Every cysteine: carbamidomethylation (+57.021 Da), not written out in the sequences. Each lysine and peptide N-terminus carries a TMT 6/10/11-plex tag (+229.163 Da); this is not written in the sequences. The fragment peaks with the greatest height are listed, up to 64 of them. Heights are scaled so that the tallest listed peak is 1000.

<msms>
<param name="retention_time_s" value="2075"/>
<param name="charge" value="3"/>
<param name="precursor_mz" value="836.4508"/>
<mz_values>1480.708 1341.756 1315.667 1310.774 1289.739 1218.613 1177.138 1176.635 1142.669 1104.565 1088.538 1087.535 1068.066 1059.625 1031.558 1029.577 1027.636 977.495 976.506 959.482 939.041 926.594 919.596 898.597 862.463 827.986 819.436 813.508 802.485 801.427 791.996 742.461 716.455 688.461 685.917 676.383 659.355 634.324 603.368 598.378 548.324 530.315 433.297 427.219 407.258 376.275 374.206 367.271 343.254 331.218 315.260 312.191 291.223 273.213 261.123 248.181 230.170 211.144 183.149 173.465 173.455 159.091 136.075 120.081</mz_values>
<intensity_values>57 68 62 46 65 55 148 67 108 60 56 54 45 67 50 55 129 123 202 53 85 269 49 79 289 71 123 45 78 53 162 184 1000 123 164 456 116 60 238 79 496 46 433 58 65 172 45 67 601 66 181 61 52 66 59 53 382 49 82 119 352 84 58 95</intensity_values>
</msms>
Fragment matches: y1 +K at 376.275, y2 +G at 433.297, y3 +D at 548.324, y4 +Q at 676.383, y5 +W at 862.463, y6 +N at 976.506, y7 +Q at 1104.565, y8 +N at 1218.613, y10 +N(+0.98)F at 1480.708, b1 +I at 343.254, b3 +PY at 603.368, b4 +L at 716.455, b5 +P at 813.508, b6 +I at 926.594, b7 +T at 1027.636, b8 +N(+0.98) at 1142.669, b9 +F at 1289.739, y3-H2O at 530.315, y4-NH3 at 659.355, y6-NH3 at 959.482, y7-NH3 at 1087.535, a1 at 315.260, a4 at 688.461, a6 at 898.597, int. LP-CO at 183.149, int. LP at 211.144, int. PY at 261.123, int. PIT at 312.191, int. PYL at 374.206, int. PITN(+0.98) at 427.219, immonium F at 120.081, immonium Y at 136.075, immonium W at 159.091, tag ion at 230.170, y7-NH3 13C at 1088.538
First choice: IPYLPITN(+0.98)FNQNWQDGK
Probability: 0.99
Chemical formula: C111[13C]8H177N25[15N]2O32
Error: +1.7 ppm
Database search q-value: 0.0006
Protein's organism: Homo sapiens
Precursor neutral mass: 2506.331 Da

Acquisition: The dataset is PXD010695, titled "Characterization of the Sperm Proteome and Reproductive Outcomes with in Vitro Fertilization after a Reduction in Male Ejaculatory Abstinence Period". The origin of the sample is Homo sapiens. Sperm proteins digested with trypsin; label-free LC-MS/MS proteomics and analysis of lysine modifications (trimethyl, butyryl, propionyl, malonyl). Sample details: material: sperm from semen; clinical group: normal. The digest was prepared with trypsin. Spectra were recorded on Orbitrap Fusion using HCD fragmentation.